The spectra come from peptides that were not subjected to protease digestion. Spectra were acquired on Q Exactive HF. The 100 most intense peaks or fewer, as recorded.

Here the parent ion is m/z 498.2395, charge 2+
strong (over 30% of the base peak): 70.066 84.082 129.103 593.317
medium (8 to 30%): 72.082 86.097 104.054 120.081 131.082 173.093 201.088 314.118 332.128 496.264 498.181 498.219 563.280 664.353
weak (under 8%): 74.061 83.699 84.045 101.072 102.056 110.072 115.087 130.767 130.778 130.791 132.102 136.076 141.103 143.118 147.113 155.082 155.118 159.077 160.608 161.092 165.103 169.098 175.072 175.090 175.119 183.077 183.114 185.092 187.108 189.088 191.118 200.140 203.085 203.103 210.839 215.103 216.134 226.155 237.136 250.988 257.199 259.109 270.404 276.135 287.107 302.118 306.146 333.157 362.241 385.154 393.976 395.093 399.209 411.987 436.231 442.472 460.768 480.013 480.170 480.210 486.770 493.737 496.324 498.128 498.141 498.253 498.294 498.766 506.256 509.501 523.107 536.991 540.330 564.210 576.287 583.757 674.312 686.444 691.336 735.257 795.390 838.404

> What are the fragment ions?
Imm-P = 70.07; Imm-E-H2O = 84.05; a1 = 102.06; Imm-M = 104.05; Imm-H = 110.07; AP-CO internal = 141.10; AP internal = 169.10; a2 = 173.09; AM-CO internal = 175.09; y1 = 175.12; b2-H2O = 183.08; PS internal = 185.09; b2 = 201.09; AM internal = 203.09; b3-H2O = 314.12; b3 = 332.13; b4-H2O = 385.15; y3 = 399.21; y4 = 496.26; y5-NH3 = 576.29; y5 = 593.32; y6 = 664.35; y7 = 795.39

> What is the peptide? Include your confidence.
EAMAPPSHR
Reliability: confident
Other candidates: none

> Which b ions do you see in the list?
b2 and b3.

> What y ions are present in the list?
y1, y3, y4, y5, y6 and y7.